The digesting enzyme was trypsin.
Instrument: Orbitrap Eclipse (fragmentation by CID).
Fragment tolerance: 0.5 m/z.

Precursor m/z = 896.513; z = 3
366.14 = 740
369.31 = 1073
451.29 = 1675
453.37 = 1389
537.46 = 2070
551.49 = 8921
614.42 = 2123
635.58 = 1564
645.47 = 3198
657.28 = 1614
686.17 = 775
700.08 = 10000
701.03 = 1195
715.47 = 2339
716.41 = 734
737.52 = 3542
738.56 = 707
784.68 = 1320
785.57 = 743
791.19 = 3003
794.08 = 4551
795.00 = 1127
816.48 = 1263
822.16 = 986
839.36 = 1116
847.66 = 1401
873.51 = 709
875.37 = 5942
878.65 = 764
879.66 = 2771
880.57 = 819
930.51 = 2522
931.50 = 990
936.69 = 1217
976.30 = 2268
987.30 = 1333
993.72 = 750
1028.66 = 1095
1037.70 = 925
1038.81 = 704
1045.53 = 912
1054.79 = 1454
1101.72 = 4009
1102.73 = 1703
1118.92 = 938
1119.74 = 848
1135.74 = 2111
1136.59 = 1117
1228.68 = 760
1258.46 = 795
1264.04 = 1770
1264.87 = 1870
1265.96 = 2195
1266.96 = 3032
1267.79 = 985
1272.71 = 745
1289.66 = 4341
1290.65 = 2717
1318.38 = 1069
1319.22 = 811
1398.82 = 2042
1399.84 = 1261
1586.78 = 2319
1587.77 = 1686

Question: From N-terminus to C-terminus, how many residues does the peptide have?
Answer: The peptide has 16 residues.

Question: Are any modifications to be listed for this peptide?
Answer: Yes - a TMTpro tag on the N-terminus, a TMTpro tag on K1 and a TMTpro tag on K16.

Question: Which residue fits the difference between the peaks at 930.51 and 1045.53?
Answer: Gap 115.02: aspartate (D), residue mass 115.03.

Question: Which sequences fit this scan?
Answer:
- [+304.2071]-K[+304.2071]PAPVPAEPFDNTTYK[+304.2071] (confident, 99%)

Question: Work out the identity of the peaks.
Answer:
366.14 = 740 ?
369.31 = 1073 b1^2
451.29 = 1675 y1
453.37 = 1389 b3^2
537.46 = 2070 ?
551.49 = 8921 b5^2
614.42 = 2123 y2
635.58 = 1564 b7^2
645.47 = 3198 y8^2
657.28 = 1614 ?
686.17 = 775 ?
700.08 = 10000 b8^2
701.03 = 1195 ?
715.47 = 2339 y3
716.41 = 734 y3 isotope
737.52 = 3542 b1
738.56 = 707 b1 isotope
784.68 = 1320 ?
785.57 = 743 ?
791.19 = 3003 ?
794.08 = 4551 y11^2
795.00 = 1127 ?
816.48 = 1263 y4
822.16 = 986 b10^2
839.36 = 1116 ?
847.66 = 1401 ?
873.51 = 709 ?
875.37 = 5942 ?
878.65 = 764 ?
879.66 = 2771 b11^2
880.57 = 819 ?
930.51 = 2522 y5
931.50 = 990 y5 isotope
936.69 = 1217 b12^2
976.30 = 2268 y15^2
987.30 = 1333 b13^2
993.72 = 750 ?
1028.66 = 1095 ?
1037.70 = 925 b14^2
1038.81 = 704 ?
1045.53 = 912 y6
1054.79 = 1454 ?
1101.72 = 4009 b5
1102.73 = 1703 b5 isotope
1118.92 = 938 ?
1119.74 = 848 ?
1135.74 = 2111 ?
1136.59 = 1117 ?
1228.68 = 760 ?
1258.46 = 795 ?
1264.04 = 1770 ?
1264.87 = 1870 ?
1265.96 = 2195 ?
1266.96 = 3032 ?
1267.79 = 985 ?
1272.71 = 745 y8-17
1289.66 = 4341 y8
1290.65 = 2717 y8 isotope
1318.38 = 1069 ?
1319.22 = 811 ?
1398.82 = 2042 b8
1399.84 = 1261 b8 isotope
1586.78 = 2319 y11
1587.77 = 1686 y11 isotope

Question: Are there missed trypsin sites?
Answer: No.

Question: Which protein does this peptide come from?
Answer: NADH dehydrogenase [ubiquinone] flavoprotein 3, mitochondrial (NDUFV3, P56181), residues 57 to 72.

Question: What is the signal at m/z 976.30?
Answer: The peak at m/z 976.30 is assigned to y15^2, which represents the last 15 residues (PAPVPAEPFDNTTYK), charge 2+.

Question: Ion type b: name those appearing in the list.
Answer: b1, b3, b5, b7, b8, b10, b11, b12, b13 and b14.